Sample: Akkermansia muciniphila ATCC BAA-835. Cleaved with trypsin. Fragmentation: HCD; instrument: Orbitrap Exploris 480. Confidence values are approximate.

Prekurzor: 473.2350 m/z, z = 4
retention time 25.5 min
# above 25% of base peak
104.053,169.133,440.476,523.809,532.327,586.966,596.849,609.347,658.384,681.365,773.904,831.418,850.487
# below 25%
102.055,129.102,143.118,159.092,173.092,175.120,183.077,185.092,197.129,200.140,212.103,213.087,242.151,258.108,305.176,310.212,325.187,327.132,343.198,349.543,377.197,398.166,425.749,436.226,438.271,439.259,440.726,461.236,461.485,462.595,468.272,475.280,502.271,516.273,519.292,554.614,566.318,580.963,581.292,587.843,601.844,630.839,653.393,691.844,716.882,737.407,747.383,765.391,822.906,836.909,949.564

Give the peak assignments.
175.120 -> y(1) +R, 377.197 -> y(3) +AM, 502.271 -> y(8)^2+, 566.318 -> y(9)^2+ +K, 630.839 -> y(10)^2+ +E, 681.365 -> y(11)^2+ +T, 716.882 -> y(12)^2+ +A, 773.904 -> y(13)^2+ +N, 516.273 -> y(13)^3+, 831.418 -> y(14)^2+ +D, 554.614 -> y(14)^3+, 586.966 -> y(15)^3+ +P, 440.476 -> y(15)^4+, 765.391 -> y(13)-NH3^2+, 822.906 -> y(14)-NH3^2+, 173.092 -> internal-AT, 185.092 -> internal-PD-CO, 213.087 -> internal-PD, 327.132 -> internal-PDN, 398.166 -> internal-PDNA, 102.055 -> imm. E, 104.053 -> imm. M, 440.726 -> y(15)^4+ isotope

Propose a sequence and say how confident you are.
MPDNATEKIRELDAMR (firm, 99%)
Likely co-fragmented peptide: EAGIPVLQPHSLR [z=3] - 258.108 -> b(3), 609.347 -> y(5), 737.407 -> y(6), 850.487 -> y(7), 949.564 -> y(8)